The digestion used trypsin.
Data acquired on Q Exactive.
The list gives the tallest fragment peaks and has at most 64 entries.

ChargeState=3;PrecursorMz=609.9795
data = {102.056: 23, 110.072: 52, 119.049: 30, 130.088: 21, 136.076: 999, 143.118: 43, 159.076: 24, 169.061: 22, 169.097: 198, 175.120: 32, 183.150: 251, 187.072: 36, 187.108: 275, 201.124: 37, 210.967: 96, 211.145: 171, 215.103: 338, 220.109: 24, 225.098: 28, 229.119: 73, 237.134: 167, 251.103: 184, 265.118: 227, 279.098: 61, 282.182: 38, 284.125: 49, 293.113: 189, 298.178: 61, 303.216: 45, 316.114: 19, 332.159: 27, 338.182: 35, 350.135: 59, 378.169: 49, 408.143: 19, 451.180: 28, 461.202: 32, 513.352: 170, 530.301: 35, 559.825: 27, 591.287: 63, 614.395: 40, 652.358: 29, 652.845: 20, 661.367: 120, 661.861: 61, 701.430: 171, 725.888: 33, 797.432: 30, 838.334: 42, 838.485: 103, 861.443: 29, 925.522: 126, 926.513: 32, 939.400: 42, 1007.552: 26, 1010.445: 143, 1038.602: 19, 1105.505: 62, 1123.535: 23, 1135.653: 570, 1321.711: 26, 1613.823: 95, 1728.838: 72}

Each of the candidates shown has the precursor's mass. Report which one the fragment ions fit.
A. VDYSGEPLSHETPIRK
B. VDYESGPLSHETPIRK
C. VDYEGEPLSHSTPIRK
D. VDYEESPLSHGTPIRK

VDYEGEPLSHSTPIRK, option C. Tally of matched b and y ions: 8 for A, 10 for B, 15 for C and 10 for D.

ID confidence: 0.99
Explained peaks:
  303.216 y2
  513.352 y4
  614.395 y5
  701.430 y6
  838.485 y7
  925.522 y8
  1038.602 y9
  1135.653 y10
  1321.711 y12
  661.367 y12(2+)
  725.888 y13(2+)
  1613.823 y14
  1728.838 y15
  215.103 b2
  378.169 b3
  130.088 y1-17
  559.825 y10-17(2+)
  652.358 y12-18(2+)
  652.845 y12-17(2+)
  187.108 a2
  159.076 internal-EG-28
  169.061 internal-EG-18
  183.150 internal-PL-28
  187.072 internal-EG
  201.124 internal-LS
  211.145 internal-PL
  225.098 internal-SH
  251.103 internal-DY-28
  265.118 internal-YE-28
  279.098 internal-DY
  284.125 internal-GEP
  293.113 internal-YE
  298.178 internal-PLS
  316.114 internal-EGE
  338.182 internal-LSH
  350.135 internal-YEG
  408.143 internal-DYE
  102.056 immonium E
  110.072 immonium H
  136.076 immonium Y